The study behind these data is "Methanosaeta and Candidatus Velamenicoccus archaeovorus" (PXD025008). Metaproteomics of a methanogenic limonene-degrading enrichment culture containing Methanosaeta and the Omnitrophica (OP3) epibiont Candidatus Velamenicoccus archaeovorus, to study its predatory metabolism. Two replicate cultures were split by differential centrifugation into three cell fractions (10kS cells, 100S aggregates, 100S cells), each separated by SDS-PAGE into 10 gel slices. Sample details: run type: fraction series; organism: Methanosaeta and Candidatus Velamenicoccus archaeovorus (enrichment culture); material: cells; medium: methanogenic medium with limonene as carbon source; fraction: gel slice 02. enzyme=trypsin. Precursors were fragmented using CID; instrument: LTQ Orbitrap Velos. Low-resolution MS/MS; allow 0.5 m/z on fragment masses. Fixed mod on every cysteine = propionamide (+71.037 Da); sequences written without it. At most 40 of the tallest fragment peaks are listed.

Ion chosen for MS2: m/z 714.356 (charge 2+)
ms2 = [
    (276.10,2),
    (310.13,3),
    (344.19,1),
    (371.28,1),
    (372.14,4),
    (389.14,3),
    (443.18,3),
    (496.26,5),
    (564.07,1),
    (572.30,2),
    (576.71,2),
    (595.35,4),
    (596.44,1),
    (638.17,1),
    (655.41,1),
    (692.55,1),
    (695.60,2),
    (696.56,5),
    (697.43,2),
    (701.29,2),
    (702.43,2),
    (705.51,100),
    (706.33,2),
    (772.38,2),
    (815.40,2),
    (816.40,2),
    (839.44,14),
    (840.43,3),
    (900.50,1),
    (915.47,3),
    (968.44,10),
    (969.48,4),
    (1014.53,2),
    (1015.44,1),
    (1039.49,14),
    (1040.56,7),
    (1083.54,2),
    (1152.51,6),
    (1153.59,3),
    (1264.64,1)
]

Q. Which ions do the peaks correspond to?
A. 310.13 y2 +YK | 496.26 y4 +SV | 595.35 y5 +V | 839.44 y7 +ED | 968.44 y8 +E | 1039.49 y9 +A | 1152.51 y10 +I | 576.71 y10++ | 276.10 b2 +QF | 389.14 b3 +I | 372.14 b3-NH3 | 443.18 b4-NH3 | 572.30 b5-NH3 | 815.40 b7-H2O | 915.47 b8-NH3 | 705.51 parent-H2O++ | 596.44 y5 isotope | 840.43 y7 isotope | 969.48 y8 isotope | 1040.56 y9 isotope | 1153.59 y10 isotope

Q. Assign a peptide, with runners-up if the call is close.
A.
  QFIAEEDVSVYK (confidence 99%)

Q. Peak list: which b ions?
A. b2 and b3.

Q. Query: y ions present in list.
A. y2, y4, y5, y7, y8, y9 and y10.

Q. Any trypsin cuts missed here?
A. No.

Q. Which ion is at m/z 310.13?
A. m/z 310.13 represents y2, namely the last 2 residues (YK), charge 1+.